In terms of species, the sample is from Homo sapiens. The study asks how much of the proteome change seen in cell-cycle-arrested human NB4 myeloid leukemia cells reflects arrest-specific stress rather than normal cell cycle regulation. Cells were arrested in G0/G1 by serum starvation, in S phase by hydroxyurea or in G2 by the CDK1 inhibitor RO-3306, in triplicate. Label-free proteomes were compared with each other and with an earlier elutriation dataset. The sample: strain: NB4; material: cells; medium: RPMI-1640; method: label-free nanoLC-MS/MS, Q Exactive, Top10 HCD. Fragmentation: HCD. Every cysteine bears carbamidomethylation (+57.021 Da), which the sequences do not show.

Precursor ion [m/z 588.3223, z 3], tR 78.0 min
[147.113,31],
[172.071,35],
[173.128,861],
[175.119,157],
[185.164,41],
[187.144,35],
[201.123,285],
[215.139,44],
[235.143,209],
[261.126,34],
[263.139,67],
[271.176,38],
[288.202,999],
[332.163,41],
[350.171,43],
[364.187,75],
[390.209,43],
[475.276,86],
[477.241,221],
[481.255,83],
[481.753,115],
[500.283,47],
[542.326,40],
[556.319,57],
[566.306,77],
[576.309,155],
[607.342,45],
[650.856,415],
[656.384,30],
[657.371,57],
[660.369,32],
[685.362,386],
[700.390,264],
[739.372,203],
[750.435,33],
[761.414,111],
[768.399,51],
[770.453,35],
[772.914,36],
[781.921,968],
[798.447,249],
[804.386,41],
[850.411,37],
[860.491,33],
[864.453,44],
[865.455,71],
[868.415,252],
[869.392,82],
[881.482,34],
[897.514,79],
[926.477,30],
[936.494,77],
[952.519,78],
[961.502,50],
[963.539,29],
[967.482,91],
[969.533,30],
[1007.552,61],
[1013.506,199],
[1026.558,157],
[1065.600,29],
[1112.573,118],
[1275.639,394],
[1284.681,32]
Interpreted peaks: y2 = 288.20 | y13++ = 781.92 | a2 = 173.13 | y11++ = 650.86 | b2 = 201.12 | y12++ = 700.39 | internal VY-CO = 235.14 | y1 = 175.12 | y8-NH3 = 952.52 | b3 = 364.19 | b8 = 865.46 | internal VY = 263.14 | y6-NH3 = 768.40 | y4 = 500.28 | y10++ = 607.34 | internal YVS = 350.17 | internal SMI = 332.16 | y2-NH3 = 271.18 | y13-H2O++ = 772.91 | y7-NH3 = 881.48 | y5 = 656.38 | y9-NH3 = 1065.60
Rank 1: TVYVSMIALERPDLR (secure)
Monoisotopic mass: 1761.9447 Da | Mass error: +0.2 ppm | Share of listed intensity explained: 55% | Taxon: Homo sapiens | Neutral mass: 1761.945 Da